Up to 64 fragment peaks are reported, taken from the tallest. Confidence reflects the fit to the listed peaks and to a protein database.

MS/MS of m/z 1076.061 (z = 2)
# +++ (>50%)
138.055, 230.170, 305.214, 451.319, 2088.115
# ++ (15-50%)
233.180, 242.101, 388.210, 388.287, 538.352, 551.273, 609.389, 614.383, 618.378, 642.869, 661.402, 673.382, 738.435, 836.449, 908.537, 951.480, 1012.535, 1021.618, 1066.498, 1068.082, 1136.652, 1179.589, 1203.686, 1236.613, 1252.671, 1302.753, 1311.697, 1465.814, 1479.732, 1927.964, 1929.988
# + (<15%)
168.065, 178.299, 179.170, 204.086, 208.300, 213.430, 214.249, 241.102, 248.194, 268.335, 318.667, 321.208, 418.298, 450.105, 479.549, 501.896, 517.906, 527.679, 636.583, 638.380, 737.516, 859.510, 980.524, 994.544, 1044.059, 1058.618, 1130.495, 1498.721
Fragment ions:
| m/z | ion |
|---|---|
| 451.319 | y(1) |
| 305.214 | cleaved tag |
| 609.389 | y(3) |
| 1066.498 | b(6)-CH4SO |
| 538.352 | y(2) |
| 908.537 | y(6) |
| 951.480 | b(5)-CH4SO |
| 738.435 | y(4) |
| 1021.618 | y(7) |
| 1236.613 | b(8)-CH4SO |
| 1136.652 | y(8) |
| 1179.589 | b(7)-CH4SO |
| 673.382 | b(3)-CH4SO |
| 836.449 | b(4)-CH4SO |
| 1130.495 | b(6) |
| 1044.059 | precursor-CH4SO++ |
Candidates, best first:
1. [Acetyl]-M[Oxidation]DK[TMTpro]YDDLGLEASK[TMTpro]	99%
Modified residues: acetylation on the N-terminus, oxidation on M1, a TMTpro tag on K3 and a TMTpro tag on K13; Chemical formula: C81[13C]14H153N17[15N]4O32S; Bonds covered: 7 of 12; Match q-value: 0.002; Protein's organism: Mus musculus; Neutral mass: 2150.107 Da

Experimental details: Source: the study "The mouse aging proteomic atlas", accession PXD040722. Sample from Mus musculus. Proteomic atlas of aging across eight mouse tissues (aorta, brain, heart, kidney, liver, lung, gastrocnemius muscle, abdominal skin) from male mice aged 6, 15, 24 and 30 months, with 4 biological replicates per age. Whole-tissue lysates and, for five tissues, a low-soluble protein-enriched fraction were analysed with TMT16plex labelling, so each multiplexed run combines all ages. Conditions of this sample: strain: C57BL/6J; genotype: wild type; mixed in run: ages 6, 15, 24 and 30 months. Proteins were subjected to digestion with trypsin. The mass spectrometer used for acquisition was Orbitrap Fusion Lumos.